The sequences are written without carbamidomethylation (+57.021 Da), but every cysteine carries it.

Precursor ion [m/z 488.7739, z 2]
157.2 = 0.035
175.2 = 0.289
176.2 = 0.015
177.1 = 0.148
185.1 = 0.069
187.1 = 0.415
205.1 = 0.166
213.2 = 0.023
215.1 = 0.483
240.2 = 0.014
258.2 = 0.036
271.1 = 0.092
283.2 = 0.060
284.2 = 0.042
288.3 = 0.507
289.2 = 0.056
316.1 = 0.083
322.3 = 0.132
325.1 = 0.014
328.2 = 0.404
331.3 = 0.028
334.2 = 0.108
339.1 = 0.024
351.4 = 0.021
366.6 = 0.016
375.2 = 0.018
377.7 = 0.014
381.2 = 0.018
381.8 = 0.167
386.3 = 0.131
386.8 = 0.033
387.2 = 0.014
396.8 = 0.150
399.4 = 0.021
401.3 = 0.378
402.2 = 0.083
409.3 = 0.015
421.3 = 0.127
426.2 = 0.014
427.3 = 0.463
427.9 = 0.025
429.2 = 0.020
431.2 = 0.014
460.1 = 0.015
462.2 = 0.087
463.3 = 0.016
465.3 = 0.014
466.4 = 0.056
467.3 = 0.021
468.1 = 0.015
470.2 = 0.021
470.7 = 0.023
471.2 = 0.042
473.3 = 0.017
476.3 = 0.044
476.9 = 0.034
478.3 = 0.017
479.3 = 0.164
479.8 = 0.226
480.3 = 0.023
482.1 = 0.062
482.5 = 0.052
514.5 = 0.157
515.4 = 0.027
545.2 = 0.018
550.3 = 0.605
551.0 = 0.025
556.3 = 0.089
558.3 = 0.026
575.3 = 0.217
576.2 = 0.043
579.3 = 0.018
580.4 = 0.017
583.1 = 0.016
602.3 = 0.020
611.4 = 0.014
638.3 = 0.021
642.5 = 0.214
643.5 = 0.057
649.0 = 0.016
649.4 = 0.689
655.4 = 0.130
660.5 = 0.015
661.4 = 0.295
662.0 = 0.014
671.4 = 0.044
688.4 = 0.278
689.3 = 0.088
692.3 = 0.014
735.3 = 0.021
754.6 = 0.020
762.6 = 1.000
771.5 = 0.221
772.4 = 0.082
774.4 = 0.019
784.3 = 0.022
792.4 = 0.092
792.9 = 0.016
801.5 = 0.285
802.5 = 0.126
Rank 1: DVLVEVFR
Posterior probability: 0.99
PTMs: none; Explained intensity: 48%; Bond coverage: 6 of 7; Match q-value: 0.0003; Species: Prymnesium parvum; Neutral mass: 975.533 Da; Order not shown by the fragments: D1-V2
Annotated peaks: y(1)-H2O 157.2 | y(1) 175.2 | a(2) 187.1 | b(2) 215.1 | y(2) 322.3 | b(3) 328.2 | y(6)^2 381.8 | a(4) 399.4 | y(3) 421.3 | b(4) 427.3 | prec-H2O^2 479.8 | y(4) 550.3 | b(5) 556.3 | y(5) 649.4 | b(6) 655.4 | y(6) 762.6

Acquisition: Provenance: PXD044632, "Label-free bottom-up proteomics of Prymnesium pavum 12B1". The sample was obtained from Prymnesium parvum. Sample conditions: strain: 12B1; material: lyophilized cell pellet; extract: tryptic peptides (urea/SDS lysate). Peptides were produced with trypsin as the protease. Recorded with CID fragmentation (instrument: Orbitrap Fusion). Fragment m/z values are accurate only to about 0.5.